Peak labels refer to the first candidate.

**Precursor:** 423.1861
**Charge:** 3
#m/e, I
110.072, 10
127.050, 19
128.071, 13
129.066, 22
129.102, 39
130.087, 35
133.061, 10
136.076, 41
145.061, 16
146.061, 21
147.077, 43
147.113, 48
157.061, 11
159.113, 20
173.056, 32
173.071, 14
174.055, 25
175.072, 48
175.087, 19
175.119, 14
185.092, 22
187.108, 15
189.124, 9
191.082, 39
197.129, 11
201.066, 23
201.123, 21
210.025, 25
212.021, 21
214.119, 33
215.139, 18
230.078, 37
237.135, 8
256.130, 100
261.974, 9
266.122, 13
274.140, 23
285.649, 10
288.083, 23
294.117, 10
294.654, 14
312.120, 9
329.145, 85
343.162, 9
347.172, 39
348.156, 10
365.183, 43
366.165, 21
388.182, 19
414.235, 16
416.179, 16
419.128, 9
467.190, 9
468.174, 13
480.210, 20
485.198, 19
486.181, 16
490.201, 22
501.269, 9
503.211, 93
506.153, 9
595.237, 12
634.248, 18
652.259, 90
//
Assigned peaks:
m/z 256.130: b3-H2O
m/z 503.211: b5
m/z 652.259: y5
m/z 329.145: int VND
m/z 147.113: y1
m/z 175.072: b2
m/z 147.077: a2
m/z 365.183: y2
m/z 347.172: y2-H2O
m/z 129.102: y1-H2O
m/z 230.078: int ND
m/z 130.087: y1-NH3
m/z 214.119: int VN
m/z 173.056: int GD
m/z 288.083: int GDD
m/z 274.140: b3
m/z 159.113: int SV-CO
m/z 480.210: y3
m/z 388.182: b4
m/z 485.198: b5-H2O
m/z 634.248: y5-H2O
m/z 145.061: int GD-CO
m/z 416.179: int SVND
m/z 486.181: b5-NH3
m/z 187.108: int SV
m/z 595.237: y4
m/z 157.061: b2-H2O
m/z 348.156: y2-NH3
m/z 343.162: int NDI
m/z 506.153: int GDDW(+31.99)
Suggested sequence: SSVNDIGDDW(+31.99)K
Match probability: 90%
Modified residues: dioxidation on W10
Theoretical neutral mass: 1266.5364 Da
Precursor error: +0.0 ppm
Explained intensity: 64%
Protein: Avidin (AVD, P02701)
Residues: 125-135
Protein's organism: Gallus gallus
Observed mass: 1266.536 Da

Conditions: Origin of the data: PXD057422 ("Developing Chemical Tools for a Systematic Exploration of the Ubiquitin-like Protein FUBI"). The biological material was derived from Homo sapiens. Recorded for this sample: strain: HEK293T; material: cell lysate pulldown; extract: neutravidin affinity pulldown. Digestion protease: trypsin. These spectra were measured on Orbitrap Exploris 480. Peaks come from MaxQuant's processed lists, in which most multiply charged fragments are given as 1+.